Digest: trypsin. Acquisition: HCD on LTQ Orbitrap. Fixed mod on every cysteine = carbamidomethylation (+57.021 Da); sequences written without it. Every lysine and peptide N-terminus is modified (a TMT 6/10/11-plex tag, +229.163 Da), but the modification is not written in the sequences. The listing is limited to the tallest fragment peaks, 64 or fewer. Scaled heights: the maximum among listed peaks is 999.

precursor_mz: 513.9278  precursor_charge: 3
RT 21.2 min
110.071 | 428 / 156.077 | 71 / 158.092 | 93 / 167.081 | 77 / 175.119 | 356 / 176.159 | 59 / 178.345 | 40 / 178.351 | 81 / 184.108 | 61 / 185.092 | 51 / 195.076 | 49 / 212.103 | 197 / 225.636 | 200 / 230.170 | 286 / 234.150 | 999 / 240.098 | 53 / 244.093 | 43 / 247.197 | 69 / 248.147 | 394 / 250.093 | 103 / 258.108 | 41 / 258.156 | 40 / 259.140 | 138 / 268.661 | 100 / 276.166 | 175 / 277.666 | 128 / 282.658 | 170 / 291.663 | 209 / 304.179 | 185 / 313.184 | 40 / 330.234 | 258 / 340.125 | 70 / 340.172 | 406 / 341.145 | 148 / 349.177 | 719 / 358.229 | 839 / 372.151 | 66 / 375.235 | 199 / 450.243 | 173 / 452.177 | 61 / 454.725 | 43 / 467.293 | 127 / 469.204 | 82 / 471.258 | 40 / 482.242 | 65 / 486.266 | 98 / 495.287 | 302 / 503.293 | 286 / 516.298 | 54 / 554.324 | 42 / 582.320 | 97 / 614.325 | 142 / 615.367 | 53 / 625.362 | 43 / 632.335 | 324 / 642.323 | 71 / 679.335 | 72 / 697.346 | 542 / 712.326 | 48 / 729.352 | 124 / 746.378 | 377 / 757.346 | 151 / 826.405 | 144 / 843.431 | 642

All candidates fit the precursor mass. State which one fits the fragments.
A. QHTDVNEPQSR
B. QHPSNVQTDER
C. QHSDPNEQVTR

C, QHSDPNEQVTR. Matched b and y ions by option: 4 for A, 4 for B and 15 for C.

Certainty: almost certain
Peaks accounted for:
mz,ion
110.071,H immonium
158.092,y1-NH3
175.119,y1
184.108,PN-CO internal
212.103,PN internal
230.170,cleaved tag
240.098,EQ-H2O internal
244.093,NE internal
248.147,b2^2
258.108,EQ internal
258.156,y2-H2O
259.140,y2-NH3
276.166,y2
282.658,b3-H2O^2
291.663,b3^2
330.234,a1
340.125,HSD internal
340.172,b4-H2O^2
341.145,PNE internal
349.177,b4^2
358.229,b1
372.151,NEQ internal
375.235,y3
454.725,b6^2
467.293,a2
469.204,PNEQ internal
486.266,y4-NH3
495.287,b2
503.293,y4
554.324,a3
582.320,b3
614.325,y5-H2O
632.335,y5
679.335,b4-H2O
697.346,b4
729.352,y6-NH3
746.378,y6
826.405,y7-NH3
843.431,y7